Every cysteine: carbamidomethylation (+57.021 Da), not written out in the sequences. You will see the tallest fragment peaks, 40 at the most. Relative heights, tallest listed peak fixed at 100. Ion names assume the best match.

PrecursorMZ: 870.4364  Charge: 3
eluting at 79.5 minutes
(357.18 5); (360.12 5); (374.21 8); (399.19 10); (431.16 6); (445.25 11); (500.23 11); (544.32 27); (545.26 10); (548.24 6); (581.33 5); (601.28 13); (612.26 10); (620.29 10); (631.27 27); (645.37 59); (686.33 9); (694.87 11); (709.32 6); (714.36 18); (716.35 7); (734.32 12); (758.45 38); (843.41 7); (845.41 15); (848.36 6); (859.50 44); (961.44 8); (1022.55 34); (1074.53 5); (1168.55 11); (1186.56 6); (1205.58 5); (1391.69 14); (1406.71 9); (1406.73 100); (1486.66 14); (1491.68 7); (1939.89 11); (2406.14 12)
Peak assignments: 374.21: y3, 445.25: y4, 544.32: y5, 645.37: y6, 758.45: y7, 859.50: y8, 1022.55: y9, 1406.73: y13, 961.44: b9, 1074.53: b10, 694.87: y13-H2O^2, 399.19: b4-H2O, 500.23: b5-H2O, 601.28: b6-H2O, 714.36: b7-H2O, 548.24: internal PGTEY
Peptide: DVTTTTLNDLEPGTEYTITVAAQR, probability 90%
Molecular formula: C111H181N29O43
Theoretical neutral mass: 2608.2868 Da
Precursor error: +0.2 ppm
Backbone bonds with an ion: 10 of 23

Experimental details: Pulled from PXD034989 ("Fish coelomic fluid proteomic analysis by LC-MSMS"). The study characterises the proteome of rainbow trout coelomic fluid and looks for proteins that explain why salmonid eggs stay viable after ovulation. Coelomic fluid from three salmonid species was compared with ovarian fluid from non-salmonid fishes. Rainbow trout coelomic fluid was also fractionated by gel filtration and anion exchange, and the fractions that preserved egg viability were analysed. Protease used: trypsin. These spectra were measured on timsTOF Pro.